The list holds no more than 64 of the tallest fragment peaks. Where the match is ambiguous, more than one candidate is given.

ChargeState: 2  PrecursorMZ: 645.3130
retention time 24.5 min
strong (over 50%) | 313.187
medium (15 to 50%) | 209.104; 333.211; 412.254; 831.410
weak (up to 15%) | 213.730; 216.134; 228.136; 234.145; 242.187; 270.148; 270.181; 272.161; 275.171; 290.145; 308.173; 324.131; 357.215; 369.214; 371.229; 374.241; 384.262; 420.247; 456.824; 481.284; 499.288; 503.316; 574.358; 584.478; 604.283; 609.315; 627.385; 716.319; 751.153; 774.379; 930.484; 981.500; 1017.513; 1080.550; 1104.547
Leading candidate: ANSSVGK[+42.0106]WQDR
Certainty: 99%
Lower-ranked matches: none
Formula: C54H84N18O19
Monoisotopic mass: 1288.6160 Da
Explained intensity: 17%
Protein: Pre-mRNA 3'-end-processing factor FIP1 (FIP1L1, Q6UN15)
Neutral mass: 1288.611 Da
Annotated peaks:
m/z 831.41: y6+
m/z 930.48: y7+
m/z 604.28: y4+
m/z 1017.51: y8+
m/z 1104.55: y9+
m/z 290.15: y2+
m/z 774.38: y5+

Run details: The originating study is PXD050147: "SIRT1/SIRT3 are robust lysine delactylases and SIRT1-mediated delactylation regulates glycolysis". Sample: Homo sapiens. HepG2 cell lysates were digested in solution with trypsin. Peptides were enriched with pan anti-Kla or pan anti-Kac antibody beads in NETN buffer, eluted with 0.1% TFA, and analysed label-free on a Q Exactive HF. Experimental condition: strain: HepG2; material: cells; health: hepatoblastoma; genotype: wild type; extract: lysine acetylation peptide enrichment (pan anti-Kac). Digested with trypsin. Data were collected with HCD fragmentation on Q Exactive HF.